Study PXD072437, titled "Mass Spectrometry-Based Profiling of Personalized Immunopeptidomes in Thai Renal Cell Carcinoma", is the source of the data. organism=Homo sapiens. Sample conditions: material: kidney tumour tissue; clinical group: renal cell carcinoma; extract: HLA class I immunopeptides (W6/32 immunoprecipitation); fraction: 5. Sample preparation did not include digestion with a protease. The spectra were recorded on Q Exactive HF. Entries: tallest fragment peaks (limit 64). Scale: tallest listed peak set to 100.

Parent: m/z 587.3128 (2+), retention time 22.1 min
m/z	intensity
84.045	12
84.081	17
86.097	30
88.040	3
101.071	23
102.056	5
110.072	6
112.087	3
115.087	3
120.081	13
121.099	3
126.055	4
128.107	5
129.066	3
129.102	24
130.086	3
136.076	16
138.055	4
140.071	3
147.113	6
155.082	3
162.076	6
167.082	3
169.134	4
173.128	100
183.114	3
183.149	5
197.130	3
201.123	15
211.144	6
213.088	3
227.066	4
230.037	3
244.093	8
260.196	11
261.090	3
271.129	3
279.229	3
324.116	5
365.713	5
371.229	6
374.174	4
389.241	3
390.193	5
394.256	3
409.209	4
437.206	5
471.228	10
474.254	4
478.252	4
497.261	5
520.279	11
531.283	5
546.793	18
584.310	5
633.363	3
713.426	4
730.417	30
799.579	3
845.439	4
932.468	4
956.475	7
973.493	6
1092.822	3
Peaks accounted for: 147.113 (y1 +K); 260.196 (y2 +L); 389.241 (y3 +E); 520.279 (y4 +M); 633.363 (y5 +L); 730.417 (y6 +P); 365.713 (y6++); 845.439 (y7 +D); 973.493 (y8 +Q); 201.123 (b2 +TV); 129.102 (y1-H2O); 130.086 (y1-NH3); 371.229 (y3-H2O); 956.475 (y8-NH3); 478.252 (y8-H2O++); 183.114 (b2-H2O); 173.128 (a2); 183.149 (internal-PL-CO); 211.144 (internal-PL); 213.088 (internal-DP); 244.093 (internal-QD); 261.090 (internal-ME); 374.174 (internal-LME); 471.228 (internal-PLME); 584.310 (internal-PLMEL); 84.045 (imm E-H2O); 84.081 (imm K-NH3); 86.097 (imm L/I); 88.040 (imm D); 101.071 (imm Q); 102.056 (imm E)
Leading candidate: TVQDPLMELK
Match probability: 0.99
Close rivals: none close
Modifications: none
Monoisotopic mass: 1172.6111 Da
Precursor mass error: -0.1 ppm
Intensity explained: 70%
Protein match: Dystonin (DST, Q03001)
Position in protein: 6346-6355
Organism: Homo sapiens